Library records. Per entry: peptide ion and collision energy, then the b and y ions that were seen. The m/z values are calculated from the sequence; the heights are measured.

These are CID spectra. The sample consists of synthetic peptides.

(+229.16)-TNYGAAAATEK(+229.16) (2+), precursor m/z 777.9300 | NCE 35
[331.218, 0.190] b1 | [376.276, 0.560] y1 | [445.261, 0.370] b2 |
[445.761, 0.070] y7++ | [505.318, 0.260] y2 | [606.366, 0.560] y3 |
[608.324, 0.460] b3 | [665.346, 0.420] b4 | [677.403, 0.630] y4 |
[736.383, 0.700] b5 | [748.440, 0.680] y5 | [807.420, 0.650] b6 |
[819.477, 0.680] y6 | [878.457, 0.650] b7 | [890.514, 0.270] y7 |
[947.536, 1.000] y8 | [949.494, 0.490] b8 | [1050.542, 0.200] b9 |
[1110.599, 0.420] y9 | [1179.584, 0.380] b10 | [1224.642, 0.390] y10

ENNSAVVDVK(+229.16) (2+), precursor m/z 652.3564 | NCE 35
[244.093, 0.030] b2 | [358.136, 0.040] b3 | [376.276, 0.650] y1 |
[430.276, 0.020] y6++ | [445.168, 0.050] b4 | [473.792, 0.050] y7++ |
[475.344, 0.280] y2 | [516.205, 0.290] b5 | [530.814, 0.070] y8++ |
[587.835, 0.110] y9++ | [590.371, 0.880] y3 | [615.273, 0.290] b6 |
[689.440, 1.000] y4 | [714.342, 0.160] b7 | [788.508, 0.570] y5 |
[829.369, 0.120] b8 | [859.545, 0.170] y6 | [928.437, 0.210] b9 |
[946.577, 0.080] y7 | [1060.620, 0.040] y8 | [1174.663, 0.010] y9

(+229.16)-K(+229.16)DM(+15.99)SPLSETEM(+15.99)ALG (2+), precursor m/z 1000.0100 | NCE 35
[587.428, 0.075] b1 | [681.871, 0.100] b8++ | [702.455, 0.275] b2 |
[732.394, 0.050] b9++ | [766.329, 0.025] y7 | [796.916, 0.275] b10++ |
[849.490, 0.025] b3 | [853.361, 0.050] y8 | [870.433, 0.500] b11++ |
[905.952, 1.000] b12++ | [936.522, 0.425] b4 | [962.494, 0.725] b13++ |
[1063.498, 0.050] y10 | [1146.659, 0.075] b6 | [1233.691, 0.025] b7 |
[1297.565, 0.050] y12 | [1362.734, 0.075] b8 | [1463.782, 0.025] b9 |
[1592.824, 0.025] b10

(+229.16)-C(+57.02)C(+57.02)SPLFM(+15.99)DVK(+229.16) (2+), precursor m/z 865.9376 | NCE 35
[376.276, 0.290] y1 | [390.201, 0.080] b1 | [475.344, 1.000] y2 |
[550.232, 0.120] b2 | [590.371, 0.080] y3 | [591.326, 0.020] y8++ |
[637.264, 0.260] b3 | [734.316, 0.040] b4 | [737.406, 0.080] y4 |
[847.400, 0.220] b5 | [884.475, 0.040] y5 | [994.469, 0.170] b6 |
[997.559, 0.020] y6 | [1094.612, 0.170] y7 | [1141.504, 0.040] b7 |
[1181.644, 0.050] y8 | [1256.531, 0.510] b8 | [1341.674, 0.070] y9 |
[1355.599, 0.110] b9

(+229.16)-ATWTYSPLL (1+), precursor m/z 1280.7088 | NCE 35
[402.255, 0.070] b2 | [429.271, 0.010] y4 | [588.334, 0.190] b3 |
[689.382, 0.330] b4 | [852.445, 0.510] b5 | [939.477, 1.000] b6 |
[1149.614, 0.120] b8